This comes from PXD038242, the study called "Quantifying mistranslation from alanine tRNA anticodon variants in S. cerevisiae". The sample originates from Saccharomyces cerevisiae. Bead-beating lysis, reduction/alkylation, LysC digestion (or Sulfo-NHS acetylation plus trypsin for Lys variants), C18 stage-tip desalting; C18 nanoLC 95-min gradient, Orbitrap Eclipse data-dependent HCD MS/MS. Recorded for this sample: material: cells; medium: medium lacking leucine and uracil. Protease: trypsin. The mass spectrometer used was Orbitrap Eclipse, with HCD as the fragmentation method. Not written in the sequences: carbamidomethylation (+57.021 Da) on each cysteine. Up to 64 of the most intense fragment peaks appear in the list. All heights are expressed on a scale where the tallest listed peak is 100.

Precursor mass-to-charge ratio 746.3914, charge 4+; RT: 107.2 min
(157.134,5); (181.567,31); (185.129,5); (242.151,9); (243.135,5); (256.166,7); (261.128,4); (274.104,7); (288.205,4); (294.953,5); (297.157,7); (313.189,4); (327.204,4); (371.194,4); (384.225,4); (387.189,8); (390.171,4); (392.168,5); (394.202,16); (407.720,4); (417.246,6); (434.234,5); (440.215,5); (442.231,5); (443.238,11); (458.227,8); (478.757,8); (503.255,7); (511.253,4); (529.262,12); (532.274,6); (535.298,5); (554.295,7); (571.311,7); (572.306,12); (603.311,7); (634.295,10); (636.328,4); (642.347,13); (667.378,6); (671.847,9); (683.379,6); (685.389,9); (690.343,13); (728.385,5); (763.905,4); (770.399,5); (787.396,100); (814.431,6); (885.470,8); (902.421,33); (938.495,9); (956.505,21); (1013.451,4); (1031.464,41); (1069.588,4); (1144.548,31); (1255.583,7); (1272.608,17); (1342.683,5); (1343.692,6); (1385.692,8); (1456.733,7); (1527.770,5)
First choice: GSK[Acetyl]SK[Acetyl]IEAALSDALAALQIEDPSADELR
P(correct): 0.70
Runners-up: [Acetyl]-GSKSK[Acetyl]IEAALSDALAALQIEDPSADELR (0.05); other (0.25)
Identified fragments (top candidate):
int. AL-CO: 157.134
int. AL: 185.129
int. LQ: 242.151
int. IE: 243.135
int. AAL: 256.166
int. SDA: 274.104
y(2): 288.205
b(3)-H2O: 297.157
int. ALQ: 313.189
int. ALAA: 327.204
int. QIE: 371.194
int. AALQ: 384.225
int. ALSD: 387.189
y(7)^2: 394.202
b(7)^2: 407.720
y(3): 417.246
b(8)-H2O^2: 434.234
b(8)^2: 443.238
b(9)^2: 478.757
y(4): 532.274
b(10)^2: 535.298
b(5)-H2O: 554.295
b(5): 572.306
y(5): 603.311
b(12)^2: 636.328
b(6)-H2O: 667.378
b(13)^2: 671.847
b(6): 685.389
y(6): 690.343
b(14)^2: 728.385
b(15)^2: 763.905
y(7): 787.396
b(7): 814.431
b(8): 885.470
y(8): 902.421
b(9)-H2O: 938.495
b(9): 956.505
y(9)-H2O: 1013.451
y(9): 1031.464
b(10): 1069.588
y(10): 1144.548
y(11)-NH3: 1255.583
y(11): 1272.608
b(13): 1342.683
b(13) M+1: 1343.692
y(12): 1385.692
y(13): 1456.733
y(14): 1527.770